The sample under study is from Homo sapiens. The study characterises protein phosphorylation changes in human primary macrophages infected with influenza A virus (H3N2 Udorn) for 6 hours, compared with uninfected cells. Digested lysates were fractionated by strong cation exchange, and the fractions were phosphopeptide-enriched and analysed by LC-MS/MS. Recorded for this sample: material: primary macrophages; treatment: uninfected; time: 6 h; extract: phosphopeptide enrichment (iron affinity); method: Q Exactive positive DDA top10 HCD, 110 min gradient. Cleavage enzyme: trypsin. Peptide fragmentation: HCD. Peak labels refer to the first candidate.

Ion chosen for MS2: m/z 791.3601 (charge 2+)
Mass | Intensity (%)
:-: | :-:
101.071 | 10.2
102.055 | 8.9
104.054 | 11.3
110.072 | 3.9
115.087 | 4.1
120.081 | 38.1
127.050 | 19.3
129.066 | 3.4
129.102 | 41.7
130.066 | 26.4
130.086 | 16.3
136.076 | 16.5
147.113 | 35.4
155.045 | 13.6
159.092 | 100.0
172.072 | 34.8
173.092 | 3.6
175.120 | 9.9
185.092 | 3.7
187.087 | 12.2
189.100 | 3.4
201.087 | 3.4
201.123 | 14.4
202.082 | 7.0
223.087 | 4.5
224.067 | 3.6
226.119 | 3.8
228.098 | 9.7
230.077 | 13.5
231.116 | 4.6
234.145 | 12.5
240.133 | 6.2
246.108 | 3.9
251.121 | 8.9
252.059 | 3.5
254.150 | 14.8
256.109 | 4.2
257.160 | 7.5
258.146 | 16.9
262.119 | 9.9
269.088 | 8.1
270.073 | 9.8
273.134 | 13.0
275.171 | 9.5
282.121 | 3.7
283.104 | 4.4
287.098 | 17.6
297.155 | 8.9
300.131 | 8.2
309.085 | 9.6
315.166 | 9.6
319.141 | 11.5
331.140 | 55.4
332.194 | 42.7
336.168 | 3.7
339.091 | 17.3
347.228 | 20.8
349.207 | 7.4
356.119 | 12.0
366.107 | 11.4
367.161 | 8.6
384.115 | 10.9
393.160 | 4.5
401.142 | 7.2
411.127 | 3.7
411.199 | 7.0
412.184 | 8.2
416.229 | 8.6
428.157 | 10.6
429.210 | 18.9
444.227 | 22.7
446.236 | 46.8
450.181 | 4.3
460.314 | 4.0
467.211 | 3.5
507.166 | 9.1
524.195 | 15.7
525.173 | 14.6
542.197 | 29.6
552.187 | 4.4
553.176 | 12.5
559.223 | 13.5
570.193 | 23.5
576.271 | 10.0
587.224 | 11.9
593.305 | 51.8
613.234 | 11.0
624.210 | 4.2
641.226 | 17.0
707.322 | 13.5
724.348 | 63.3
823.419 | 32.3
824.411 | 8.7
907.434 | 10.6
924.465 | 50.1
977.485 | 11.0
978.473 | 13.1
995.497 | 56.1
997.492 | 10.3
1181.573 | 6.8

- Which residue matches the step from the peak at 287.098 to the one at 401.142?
  Spacing 114.044 -> asparagine (N), residue mass 114.043.

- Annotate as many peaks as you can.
  147.113 -> y1+, 275.171 -> y2+, 332.194 -> y3+, 446.236 -> y4+, 593.305 -> y5+, 724.348 -> y6+, 823.419 -> y7+, 924.465 -> y8+, 995.497 -> y9+, 1181.573 -> y10+, 172.072 -> b2+, 287.098 -> b3+, 401.142 -> b4+, 587.224 -> b5+, 129.102 -> y1-H2O+, 130.086 -> y1-NH3+, 257.160 -> y2-H2O+, 258.146 -> y2-NH3+, 315.166 -> y3-NH3+, 429.210 -> y4-NH3+, 576.271 -> y5-NH3+, 707.322 -> y6-NH3+, 907.434 -> y8-NH3+, 977.485 -> y9-H2O+, 978.473 -> y9-NH3+, 155.045 -> b2-NH3+, 269.088 -> b3-H2O+, 270.073 -> b3-NH3+, 384.115 -> b4-NH3+, 570.193 -> b5-NH3+, 641.226 -> b6-NH3+, 559.223 -> a5+, 173.092 -> internal-AT, 201.123 -> internal-TV, 202.082 -> internal-ND-CO, 230.077 -> internal-ND, 231.116 -> internal-VM, 262.119 -> internal-FN, 300.131 -> internal-NGQ, 319.141 -> internal-FNG, 393.160 -> internal-MFN, 450.181 -> internal-MFNG, 101.071 -> immonium Q, 104.054 -> immonium M, 120.081 -> immonium F, 159.092 -> immonium W

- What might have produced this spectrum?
  GNDNWATVMFNGQK
Certainty: secure
Next best: none

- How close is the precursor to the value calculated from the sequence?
  m/z (calc) = 791.3594; error = +0.9 ppm.

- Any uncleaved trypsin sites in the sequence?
  No missed cleavages.

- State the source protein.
  Neutrophil cytosol factor 2 (NCF2, P19878), residues 273 to 286.

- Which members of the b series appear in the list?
  b2, b3, b4 and b5.